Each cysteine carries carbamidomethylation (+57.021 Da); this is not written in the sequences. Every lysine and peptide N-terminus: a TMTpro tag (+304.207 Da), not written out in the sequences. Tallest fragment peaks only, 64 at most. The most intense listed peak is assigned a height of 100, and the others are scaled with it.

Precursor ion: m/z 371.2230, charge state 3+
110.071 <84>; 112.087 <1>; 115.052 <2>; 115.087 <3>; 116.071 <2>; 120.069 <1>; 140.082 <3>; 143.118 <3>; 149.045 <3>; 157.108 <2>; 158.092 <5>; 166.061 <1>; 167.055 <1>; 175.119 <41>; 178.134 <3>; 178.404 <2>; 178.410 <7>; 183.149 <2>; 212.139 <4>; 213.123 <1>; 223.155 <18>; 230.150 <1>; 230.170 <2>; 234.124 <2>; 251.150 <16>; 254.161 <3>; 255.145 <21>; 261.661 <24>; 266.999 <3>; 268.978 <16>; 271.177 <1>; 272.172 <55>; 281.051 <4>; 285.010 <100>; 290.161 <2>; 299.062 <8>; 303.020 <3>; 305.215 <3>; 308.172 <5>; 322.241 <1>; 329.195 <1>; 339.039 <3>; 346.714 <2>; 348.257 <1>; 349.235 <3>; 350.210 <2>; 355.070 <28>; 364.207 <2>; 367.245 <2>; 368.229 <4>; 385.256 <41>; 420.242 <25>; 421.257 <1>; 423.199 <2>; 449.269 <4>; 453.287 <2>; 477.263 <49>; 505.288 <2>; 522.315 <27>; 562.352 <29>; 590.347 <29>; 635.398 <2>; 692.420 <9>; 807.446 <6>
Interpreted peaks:
110.071 imm(H)
112.087 imm(R-NH3)
157.108 y1-H2O
158.092 y1-NH3
175.119 y1
223.155 internal HL-CO
251.150 internal HL
254.161 y2-H2O
255.145 y2-NH3
261.661 y4 2+
272.172 y2
305.215 whole tag
308.172 internal LGH
346.714 y6 2+
364.207 b4 2+
367.245 y3-H2O
368.229 y3-NH3
385.256 y3
420.242 b1
421.257 internal LGHL
505.288 y4-NH3
522.315 y4
562.352 a3
590.347 b3
692.420 y6
Suggested sequence: DLGHLPR, 0.70
Observed mass: 1110.647 Da

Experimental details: Source organism: Homo sapiens. Sample conditions: strain: HCT116; material: cell lysate; extract: soluble fraction after 48-58 °C heat gradient; multiplexed treatments: water control, O-acetyl-ADP-ribose, ADP-ribose, nicotinamide, NAD, AMP (1 mM each). enzyme=trypsin. The peptide ions were fragmented by HCD; the mass spectrometer was Orbitrap Fusion Lumos.